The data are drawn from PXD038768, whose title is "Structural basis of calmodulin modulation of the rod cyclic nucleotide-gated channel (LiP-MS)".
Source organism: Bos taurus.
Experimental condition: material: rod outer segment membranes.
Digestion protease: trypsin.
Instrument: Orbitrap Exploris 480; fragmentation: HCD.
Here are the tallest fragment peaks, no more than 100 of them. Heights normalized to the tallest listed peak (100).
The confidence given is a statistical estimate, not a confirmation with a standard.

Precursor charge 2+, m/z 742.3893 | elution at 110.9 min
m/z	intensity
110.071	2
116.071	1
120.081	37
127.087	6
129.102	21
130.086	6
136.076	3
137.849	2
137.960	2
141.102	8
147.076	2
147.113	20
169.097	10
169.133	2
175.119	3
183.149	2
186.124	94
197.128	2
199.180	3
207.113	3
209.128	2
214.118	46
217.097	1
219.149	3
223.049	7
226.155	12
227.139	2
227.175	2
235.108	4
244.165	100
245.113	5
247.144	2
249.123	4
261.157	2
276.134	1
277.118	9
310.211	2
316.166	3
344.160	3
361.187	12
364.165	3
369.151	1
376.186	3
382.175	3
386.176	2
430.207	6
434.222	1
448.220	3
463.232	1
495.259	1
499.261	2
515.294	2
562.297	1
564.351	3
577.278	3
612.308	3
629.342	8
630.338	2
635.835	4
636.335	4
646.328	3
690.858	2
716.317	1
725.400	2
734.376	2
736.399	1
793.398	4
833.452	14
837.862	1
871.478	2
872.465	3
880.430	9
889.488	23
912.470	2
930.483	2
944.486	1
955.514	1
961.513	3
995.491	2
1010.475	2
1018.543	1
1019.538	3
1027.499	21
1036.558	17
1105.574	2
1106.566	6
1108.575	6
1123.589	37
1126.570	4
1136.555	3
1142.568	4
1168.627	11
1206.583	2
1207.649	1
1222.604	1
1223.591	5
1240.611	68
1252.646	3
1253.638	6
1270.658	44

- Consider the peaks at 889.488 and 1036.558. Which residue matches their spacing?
  A gap of 147.070 fits phenylalanine (F), residue mass 147.068.

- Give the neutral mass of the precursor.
  1482.764 Da [(m/z − 1.00728) × 2].

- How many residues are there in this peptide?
  The peptide is 12 residues long.

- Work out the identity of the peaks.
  [(120.081, "imm(F)"), (129.102, "y1-H2O"), (130.086, "y1-NH3"), (147.113, "y1"), (186.124, "a2"), (207.113, "FS-CO internal"), (214.118, "b2"), (217.097, "FS-H2O internal"), (219.149, "VF-CO internal"), (226.155, "y2-H2O"), (227.139, "y2-NH3"), (235.108, "FS internal"), (244.165, "y2"), (247.144, "VF internal"), (261.157, "FL internal"), (344.160, "b3-NH3"), (361.187, "b3"), (364.165, "FSF-H2O internal"), (382.175, "FSF internal"), (386.176, "NRD internal"), (430.207, "b4-H2O"), (448.220, "b4"), (495.259, "SFFL internal"), (499.261, "LNRD internal"), (515.294, "y4"), (562.297, "y9^2"), (577.278, "b5-H2O"), (612.308, "y5-NH3"), (629.342, "y5"), (635.835, "y10^2"), (636.335, "y10^2+i"), (725.400, "y6-NH3"), (871.478, "y7-H2O"), (872.465, "y7-NH3"), (889.488, "y7"), (1018.543, "y8-H2O"), (1019.538, "y8-NH3"), (1036.558, "y8"), (1105.574, "y9-H2O"), (1106.566, "y9-NH3"), (1123.589, "y9"), (1222.604, "b10-H2O"), (1223.591, "b10-NH3"), (1240.611, "b10"), (1252.646, "y10-H2O"), (1253.638, "y10-NH3"), (1270.658, "y10")]

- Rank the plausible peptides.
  {"NVFSFFLNRDPK": 0.99}

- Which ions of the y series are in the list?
  y1, y2, y4, y5, y7, y8, y9 and y10.

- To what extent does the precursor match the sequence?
  Theoretical m/z 742.3883; mass error +1.4 ppm.

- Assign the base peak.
  m/z 244.165 represents y2, namely the last 2 residues (PK), charge 1+.

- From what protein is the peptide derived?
  Cathepsin D (CTSD, P80209), residues 205 to 216; number of other genes with the same peptide: 1.